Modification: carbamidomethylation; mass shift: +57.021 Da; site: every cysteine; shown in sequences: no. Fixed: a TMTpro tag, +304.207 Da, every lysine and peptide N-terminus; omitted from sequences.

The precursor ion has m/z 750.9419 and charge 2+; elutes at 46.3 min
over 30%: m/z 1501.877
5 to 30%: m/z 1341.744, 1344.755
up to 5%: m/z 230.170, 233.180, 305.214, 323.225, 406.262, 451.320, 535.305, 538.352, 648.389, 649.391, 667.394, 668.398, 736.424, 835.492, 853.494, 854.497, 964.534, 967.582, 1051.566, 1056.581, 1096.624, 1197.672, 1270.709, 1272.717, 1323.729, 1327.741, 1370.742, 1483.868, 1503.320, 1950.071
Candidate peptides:
#1 TEISVESK [90%]
Modifications: only the fixed ones; Molecular formula: C53[13C]14H115N11[15N]4O22; Theoretical neutral mass: 1499.8692 Da; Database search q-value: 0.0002
Ions assigned: 305.21 -> cleaved tag; 406.26 -> b1; 451.32 -> y1; 535.31 -> b2; 538.35 -> y2; 648.39 -> b3; 667.39 -> y3; 835.49 -> y5-H2O; 853.49 -> y5

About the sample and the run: Species: Rattus norvegicus. Proteins were digested with trypsin. The instrument used was Q Exactive HF.